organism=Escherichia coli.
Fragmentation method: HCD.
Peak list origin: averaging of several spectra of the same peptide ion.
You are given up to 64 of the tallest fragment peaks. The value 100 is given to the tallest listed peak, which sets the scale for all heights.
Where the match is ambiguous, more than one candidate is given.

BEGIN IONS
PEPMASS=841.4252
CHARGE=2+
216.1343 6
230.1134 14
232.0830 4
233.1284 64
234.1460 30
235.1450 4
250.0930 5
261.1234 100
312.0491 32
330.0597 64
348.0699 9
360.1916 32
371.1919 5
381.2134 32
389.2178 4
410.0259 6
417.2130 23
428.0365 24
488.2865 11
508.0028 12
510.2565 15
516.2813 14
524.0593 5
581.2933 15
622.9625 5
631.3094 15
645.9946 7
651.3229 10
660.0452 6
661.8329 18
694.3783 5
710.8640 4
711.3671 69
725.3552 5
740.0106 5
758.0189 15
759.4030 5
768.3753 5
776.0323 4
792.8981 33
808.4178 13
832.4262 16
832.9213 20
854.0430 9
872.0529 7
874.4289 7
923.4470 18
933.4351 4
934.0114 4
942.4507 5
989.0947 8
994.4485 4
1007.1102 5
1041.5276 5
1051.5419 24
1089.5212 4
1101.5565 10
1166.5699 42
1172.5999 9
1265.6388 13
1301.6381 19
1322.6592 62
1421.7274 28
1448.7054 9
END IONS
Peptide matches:
1. PYVGVDKDNLAEFSK [99%]
Molecular formula: C76H116N18O25
Matched intensity: 74%
Cleavages seen: 14 of 14
From protein: D-galactose/methyl-galactoside binding periplasmic protein MglB (mglB, P0AEE5)
Protein positions: 317-331
Organism: Escherichia coli
Stretches of unproven order: none
Interpreted peaks: 216.1343 = y(2)-H2O, 233.1284 = a(2), 234.1460 = y(2), 235.1450 = y(2) iso1, 261.1234 = b(2), 360.1916 = b(3), 371.1919 = internal VGVD, 381.2134 = y(3), 389.2178 = a(4), 417.2130 = b(4), 488.2865 = a(5), 510.2565 = y(4), 516.2813 = b(5), 581.2933 = y(5), 631.3094 = b(6), 651.3229 = b(12)^2, 661.8329 = y(12)^2, 694.3783 = y(6), 711.3671 = y(13)^2, 759.4030 = b(7), 768.3753 = b(14)^2, 792.8981 = y(14)^2, 808.4178 = y(7), 832.4262 = precursor-H2O^2, 832.9213 = precursor-H2O^2 iso1, 874.4289 = b(8), 923.4470 = y(8), 1051.5419 = y(9), 1101.5565 = b(10), 1166.5699 = y(10), 1172.5999 = b(11), 1265.6388 = y(11), 1301.6381 = b(12), 1322.6592 = y(12), 1421.7274 = y(13), 1448.7054 = b(13)